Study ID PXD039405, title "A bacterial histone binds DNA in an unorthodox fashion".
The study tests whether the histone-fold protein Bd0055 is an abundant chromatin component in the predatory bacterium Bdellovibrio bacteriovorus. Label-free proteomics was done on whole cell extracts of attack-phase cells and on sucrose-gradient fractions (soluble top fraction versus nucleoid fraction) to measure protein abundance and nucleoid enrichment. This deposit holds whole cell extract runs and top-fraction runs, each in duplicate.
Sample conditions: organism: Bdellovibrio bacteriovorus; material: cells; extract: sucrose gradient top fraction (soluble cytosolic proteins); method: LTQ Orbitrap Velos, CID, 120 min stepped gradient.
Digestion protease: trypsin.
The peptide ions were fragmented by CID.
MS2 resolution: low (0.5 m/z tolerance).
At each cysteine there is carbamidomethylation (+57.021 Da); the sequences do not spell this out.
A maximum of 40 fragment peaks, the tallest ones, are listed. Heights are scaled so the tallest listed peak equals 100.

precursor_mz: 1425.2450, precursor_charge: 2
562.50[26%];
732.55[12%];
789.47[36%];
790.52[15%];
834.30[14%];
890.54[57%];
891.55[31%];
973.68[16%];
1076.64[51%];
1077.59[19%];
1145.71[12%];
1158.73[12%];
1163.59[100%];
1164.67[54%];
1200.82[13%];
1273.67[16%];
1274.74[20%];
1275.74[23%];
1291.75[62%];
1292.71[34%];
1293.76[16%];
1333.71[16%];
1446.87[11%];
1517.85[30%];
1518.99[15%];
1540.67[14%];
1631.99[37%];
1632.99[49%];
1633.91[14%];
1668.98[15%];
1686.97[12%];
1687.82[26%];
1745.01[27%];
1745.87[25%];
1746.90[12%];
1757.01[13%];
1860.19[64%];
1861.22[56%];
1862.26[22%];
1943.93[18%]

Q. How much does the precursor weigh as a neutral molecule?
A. 2848.475 Da, calculated as (m/z − 1.00728) × 2.

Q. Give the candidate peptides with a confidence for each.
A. VFATDAGTAGVDLNLLQSWTGGLTGSGIK - very strong, 99%

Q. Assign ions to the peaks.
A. y6 562.50, y8 732.55, y9 789.47, y9 isotope 790.52, b9 834.30, y10 890.54, y11 1076.64, y12-H2O 1145.71, y24++ 1158.73, y12 1163.59, y12 isotope 1164.67, y13-H2O 1273.67, y13-NH3 1274.74, y13 1291.75, y13 isotope 1292.71, y15 1517.85, y15 isotope 1518.99, y16 1631.99, b17-H2O 1668.98, b17 1686.97, y17 1745.01, y17 isotope 1745.87, b18-NH3 1757.01, y18 1860.19, y18 isotope 1861.22

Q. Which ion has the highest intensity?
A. The ion at m/z 1163.59 is y12, corresponding to the last 12 residues (SWTGGLTGSGIK), charge 1+.